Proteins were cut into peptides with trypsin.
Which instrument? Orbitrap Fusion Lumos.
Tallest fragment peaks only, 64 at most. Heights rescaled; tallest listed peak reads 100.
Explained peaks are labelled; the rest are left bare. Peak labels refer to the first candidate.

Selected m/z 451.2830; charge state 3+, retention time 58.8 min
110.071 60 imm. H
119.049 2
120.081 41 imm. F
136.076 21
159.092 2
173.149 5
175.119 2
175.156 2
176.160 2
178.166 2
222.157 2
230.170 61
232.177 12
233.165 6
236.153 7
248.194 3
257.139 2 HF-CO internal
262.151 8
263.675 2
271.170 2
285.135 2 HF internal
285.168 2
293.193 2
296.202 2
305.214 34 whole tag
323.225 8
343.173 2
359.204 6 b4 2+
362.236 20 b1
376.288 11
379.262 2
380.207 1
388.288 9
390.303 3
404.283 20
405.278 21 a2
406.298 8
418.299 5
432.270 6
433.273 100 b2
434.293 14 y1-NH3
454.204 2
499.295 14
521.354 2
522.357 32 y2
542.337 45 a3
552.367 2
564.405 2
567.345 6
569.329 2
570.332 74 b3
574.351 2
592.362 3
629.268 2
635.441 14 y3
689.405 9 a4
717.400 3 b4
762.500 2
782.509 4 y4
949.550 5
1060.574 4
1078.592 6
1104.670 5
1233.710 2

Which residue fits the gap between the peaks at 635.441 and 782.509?
The peaks are 147.068 apart, matching phenylalanine (F) with residue mass 147.068.

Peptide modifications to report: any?
Yes. To be listed: a TMTpro tag on the N-terminus and a TMTpro tag on K7.

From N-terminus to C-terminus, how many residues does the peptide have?
The peptide has 7 residues.

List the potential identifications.
(tmtpro)-GAHFLAK(tmtpro), very strong, 99%